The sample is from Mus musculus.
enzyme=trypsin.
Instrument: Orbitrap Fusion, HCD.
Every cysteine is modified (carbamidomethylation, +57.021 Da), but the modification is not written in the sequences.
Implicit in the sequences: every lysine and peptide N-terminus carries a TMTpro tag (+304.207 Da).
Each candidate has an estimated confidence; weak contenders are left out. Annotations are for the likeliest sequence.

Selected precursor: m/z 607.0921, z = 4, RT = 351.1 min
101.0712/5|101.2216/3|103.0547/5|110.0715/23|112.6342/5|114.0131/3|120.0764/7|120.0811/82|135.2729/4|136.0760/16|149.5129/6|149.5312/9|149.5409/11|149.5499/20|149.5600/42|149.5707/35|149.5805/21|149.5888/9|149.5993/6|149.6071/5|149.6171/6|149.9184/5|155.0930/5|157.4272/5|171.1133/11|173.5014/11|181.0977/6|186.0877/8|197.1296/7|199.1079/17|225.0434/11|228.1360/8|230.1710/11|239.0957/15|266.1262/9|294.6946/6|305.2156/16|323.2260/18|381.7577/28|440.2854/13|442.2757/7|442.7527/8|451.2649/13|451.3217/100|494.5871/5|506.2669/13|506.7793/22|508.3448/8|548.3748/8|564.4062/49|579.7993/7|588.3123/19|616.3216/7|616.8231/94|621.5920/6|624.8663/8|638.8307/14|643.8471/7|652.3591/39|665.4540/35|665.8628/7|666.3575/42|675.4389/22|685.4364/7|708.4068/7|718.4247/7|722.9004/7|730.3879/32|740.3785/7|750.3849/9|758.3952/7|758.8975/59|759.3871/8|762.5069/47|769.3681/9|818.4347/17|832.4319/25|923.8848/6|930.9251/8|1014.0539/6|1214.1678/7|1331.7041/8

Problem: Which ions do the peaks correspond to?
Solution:
* 451.32 = y1
* 564.41 = y2
* 665.45 = y3
* 762.51 = y4
* 381.76 = y4²⁺
* 442.28 = b1
* 442.75 = b6²⁺
* 506.78 = b7²⁺
* 588.31 = b8²⁺
* 616.82 = b9²⁺
* 1331.70 = b10
* 666.36 = b10²⁺
* 730.39 = b11²⁺
* 758.90 = b12²⁺
* 832.43 = b13²⁺
* 579.80 = b8-NH3²⁺
* 750.38 = b12-NH3²⁺
* 171.11 = int LG
* 181.10 = int PT-H2O
* 186.09 = int GQ
* 199.11 = int PT
* 228.14 = int VQ
* 101.07 = Q immonium
* 110.07 = H immonium
* 120.08 = F immonium
* 136.08 = Y immonium
* 305.22 = intact tag

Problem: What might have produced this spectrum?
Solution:
1. HQSLGGQYGVQGFPTIK (almost certain)

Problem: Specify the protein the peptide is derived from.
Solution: Protein disulfide-isomerase A6 (Pdia6, Q922R8), residues 86 to 102.